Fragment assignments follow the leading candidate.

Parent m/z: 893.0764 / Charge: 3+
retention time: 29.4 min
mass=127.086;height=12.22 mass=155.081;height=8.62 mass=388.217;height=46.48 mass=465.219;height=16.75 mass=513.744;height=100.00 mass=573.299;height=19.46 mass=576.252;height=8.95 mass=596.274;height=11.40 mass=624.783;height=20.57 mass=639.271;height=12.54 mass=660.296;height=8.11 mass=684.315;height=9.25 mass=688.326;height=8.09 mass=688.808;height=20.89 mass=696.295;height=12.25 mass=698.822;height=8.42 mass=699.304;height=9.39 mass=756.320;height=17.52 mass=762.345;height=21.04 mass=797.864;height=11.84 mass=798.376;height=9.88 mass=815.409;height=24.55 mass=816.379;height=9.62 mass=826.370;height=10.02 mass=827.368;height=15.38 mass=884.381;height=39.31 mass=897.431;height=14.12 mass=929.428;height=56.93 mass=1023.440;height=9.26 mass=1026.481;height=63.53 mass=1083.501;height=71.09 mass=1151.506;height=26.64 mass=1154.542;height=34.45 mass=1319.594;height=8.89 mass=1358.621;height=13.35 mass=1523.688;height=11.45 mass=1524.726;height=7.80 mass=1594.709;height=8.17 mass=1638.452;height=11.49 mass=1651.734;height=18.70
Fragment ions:
388.217  y4
573.299  y6
688.326  y7
816.379  y9
929.428  y10
465.219  y10++
1026.481  y11
513.744  y11++
1083.501  y12
1154.542  y13
1358.621  y15
897.431  y20++
756.320  b8
827.368  b9
884.381  b10
1151.506  b13
576.252  b13++
624.783  b14++
1319.594  b15
660.296  b15++
688.808  b16++
1523.688  b17
762.345  b17++
1594.709  b18
797.864  b18++
1651.734  b19
826.370  b19++
798.376  y9-H2O
127.086  internal-GP-CO
155.081  internal-GP
Best candidate: GAP(+15.99)GDRGEAGPP(+15.99)GPAGFAGPP(+15.99)GADGQP(+15.99)GAK, 0.60
Precursor neutral mass: 2676.207 Da

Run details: Protease for the digest: trypsin. The measurements were made on LTQ Orbitrap Velos.